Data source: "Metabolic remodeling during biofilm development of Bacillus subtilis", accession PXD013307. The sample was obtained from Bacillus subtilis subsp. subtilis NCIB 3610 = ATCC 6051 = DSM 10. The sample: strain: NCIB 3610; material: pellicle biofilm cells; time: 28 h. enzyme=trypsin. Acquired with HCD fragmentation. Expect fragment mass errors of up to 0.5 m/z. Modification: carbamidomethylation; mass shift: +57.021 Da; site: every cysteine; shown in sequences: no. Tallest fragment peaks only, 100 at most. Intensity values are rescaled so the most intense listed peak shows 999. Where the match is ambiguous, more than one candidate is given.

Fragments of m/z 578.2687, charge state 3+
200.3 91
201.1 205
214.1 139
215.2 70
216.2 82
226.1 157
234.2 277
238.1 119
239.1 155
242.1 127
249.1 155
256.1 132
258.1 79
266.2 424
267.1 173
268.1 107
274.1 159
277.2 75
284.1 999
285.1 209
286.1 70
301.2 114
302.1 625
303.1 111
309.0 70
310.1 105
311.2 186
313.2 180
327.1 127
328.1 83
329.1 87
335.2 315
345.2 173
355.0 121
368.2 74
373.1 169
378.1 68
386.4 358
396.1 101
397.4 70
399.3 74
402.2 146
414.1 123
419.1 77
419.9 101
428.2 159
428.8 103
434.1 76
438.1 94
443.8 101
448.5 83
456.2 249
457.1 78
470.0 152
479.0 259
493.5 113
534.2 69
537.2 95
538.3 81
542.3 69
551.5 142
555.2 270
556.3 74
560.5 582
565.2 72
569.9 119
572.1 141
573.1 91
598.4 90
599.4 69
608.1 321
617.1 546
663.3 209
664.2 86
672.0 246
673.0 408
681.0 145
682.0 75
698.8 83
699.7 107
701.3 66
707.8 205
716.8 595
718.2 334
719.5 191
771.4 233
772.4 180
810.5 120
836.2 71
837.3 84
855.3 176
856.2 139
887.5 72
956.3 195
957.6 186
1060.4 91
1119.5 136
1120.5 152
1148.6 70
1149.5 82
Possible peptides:
  DGEAQLYTHYVGDHK (confidence 0.99)
PTMs: none; Calculated mass: 1731.7853 Da; Precursor mass error: -0.6 ppm; Matched intensity: 40%; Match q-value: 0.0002; Source protein: Plipastatin synthase subunit E (ppsE, O31827); Protein positions: 904-918; Measured neutral mass: 1731.784 Da; Residues the ladder does not order: D1-E3, H14-K15
Assigned peaks: 284.1: y2, 399.3: y3, 456.2: y4, 555.2: y5, 718.2: y6, 855.3: y7, 428.2: y7^2+, 956.3: y8, 479.0: y8^2+, 1119.5: y9, 560.5: y9^2+, 617.1: y10^2+, 681.0: y11^2+, 716.8: y12^2+, 302.1: b3, 373.1: b4, 266.2: y2-18, 438.1: y4-18, 537.2: y5-18, 701.3: y6-17, 419.1: y7-18^2+, 355.0: b4-18, 274.1: a3, 457.1: y4 isotope, 556.3: y5 isotope